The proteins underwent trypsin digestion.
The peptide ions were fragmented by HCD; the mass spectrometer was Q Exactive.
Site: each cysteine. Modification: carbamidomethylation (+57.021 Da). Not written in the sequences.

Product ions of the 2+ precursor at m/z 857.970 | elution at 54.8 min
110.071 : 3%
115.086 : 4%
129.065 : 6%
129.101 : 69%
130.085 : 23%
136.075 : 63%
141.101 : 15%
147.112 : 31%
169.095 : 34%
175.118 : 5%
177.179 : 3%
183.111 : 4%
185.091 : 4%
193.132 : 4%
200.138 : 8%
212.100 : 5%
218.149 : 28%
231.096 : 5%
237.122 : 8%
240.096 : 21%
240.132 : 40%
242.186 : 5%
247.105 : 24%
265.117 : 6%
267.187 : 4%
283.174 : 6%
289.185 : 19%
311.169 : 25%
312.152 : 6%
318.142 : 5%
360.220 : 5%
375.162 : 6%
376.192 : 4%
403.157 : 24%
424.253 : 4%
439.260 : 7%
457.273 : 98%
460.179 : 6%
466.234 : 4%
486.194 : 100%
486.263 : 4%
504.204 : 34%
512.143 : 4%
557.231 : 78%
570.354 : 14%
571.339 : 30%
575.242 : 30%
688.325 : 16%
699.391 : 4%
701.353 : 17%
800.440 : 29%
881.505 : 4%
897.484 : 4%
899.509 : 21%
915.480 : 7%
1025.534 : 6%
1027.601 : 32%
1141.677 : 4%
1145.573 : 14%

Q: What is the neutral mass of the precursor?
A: The neutral mass is 1713.925 Da, from (m/z − 1.00728) × 2.

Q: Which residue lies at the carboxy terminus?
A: Lysine [K].

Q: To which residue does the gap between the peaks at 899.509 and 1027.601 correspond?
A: Between the peaks lies a gap of 128.092, matching lysine (K), for which the residue mass is 128.095.

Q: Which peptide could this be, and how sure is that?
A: {"[Gln->pyro-Glu]-QQYTAIKVTEIPAAAK": "99%"}

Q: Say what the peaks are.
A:
m/z 147.112: y1
m/z 218.149: y2
m/z 289.185: y3
m/z 360.220: y4
m/z 457.273: y5
m/z 570.354: y6
m/z 699.391: y7
m/z 800.440: y8
m/z 899.509: y9
m/z 1027.601: y10
m/z 240.096: b2
m/z 403.157: b3
m/z 504.204: b4
m/z 575.242: b5
m/z 688.325: b6
m/z 915.480: b8
m/z 1145.573: b10
m/z 129.101: y1-H2O
m/z 130.085: y1-NH3
m/z 200.138: y2-H2O
m/z 881.505: y9-H2O
m/z 486.194: b4-H2O
m/z 557.231: b5-H2O
m/z 897.484: b8-H2O
m/z 212.100: a2
m/z 375.162: a3
m/z 141.101: internal PA-CO
m/z 169.095: internal PA
m/z 231.096: internal TE
m/z 237.122: internal YT-CO
m/z 240.132: internal PAA
m/z 242.186: internal IK
m/z 247.105: internal YT-H2O
m/z 265.117: internal YT
m/z 311.169: internal PAAA
m/z 136.075: immonium Y

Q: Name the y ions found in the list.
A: y1, y2, y3, y4, y5, y6, y7, y8, y9 and y10.

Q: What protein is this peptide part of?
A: Large ribosomal subunit protein bL21 (rplU, Q9L1I0), residues 91 to 106.

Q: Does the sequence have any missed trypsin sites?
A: Missed cleavage count: 1; located after K7.